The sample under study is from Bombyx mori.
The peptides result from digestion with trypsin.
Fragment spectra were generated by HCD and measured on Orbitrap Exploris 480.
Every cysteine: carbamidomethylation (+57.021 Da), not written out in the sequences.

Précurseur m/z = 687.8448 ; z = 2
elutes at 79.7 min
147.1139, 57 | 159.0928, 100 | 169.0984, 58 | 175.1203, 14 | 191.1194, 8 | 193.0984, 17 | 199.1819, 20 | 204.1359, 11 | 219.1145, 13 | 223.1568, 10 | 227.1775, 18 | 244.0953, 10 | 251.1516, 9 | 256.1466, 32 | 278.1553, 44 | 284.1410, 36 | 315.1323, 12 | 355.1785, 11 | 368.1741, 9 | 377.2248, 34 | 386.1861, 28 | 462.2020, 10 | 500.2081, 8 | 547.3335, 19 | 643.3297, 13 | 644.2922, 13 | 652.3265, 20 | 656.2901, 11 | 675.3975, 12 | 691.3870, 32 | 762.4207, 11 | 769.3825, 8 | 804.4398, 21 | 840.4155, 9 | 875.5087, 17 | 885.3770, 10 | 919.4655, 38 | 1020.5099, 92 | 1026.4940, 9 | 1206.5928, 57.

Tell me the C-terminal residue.
The residue is lysine (K).

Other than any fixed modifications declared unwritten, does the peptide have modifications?
No, nothing to report.

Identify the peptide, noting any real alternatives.
APWTDEQGIVMK - very strong

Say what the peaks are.
mz,ion
147.11,y1
159.09,W immonium
169.10,b2
256.15,int PW-CO
278.16,y2
284.14,int PW
315.13,int EQG
355.18,b3
377.22,y3
547.33,y5
652.33,y11^2
675.40,y6
804.44,y7
885.38,b8
919.47,y8
1020.51,y9
1206.59,y10
Further peaks fit a co-eluting peptide: FTHILAPATAFGK (2+, m/z 687.39): y2 204.14, b3 386.19, y7 691.39, y8 762.42, y9 875.51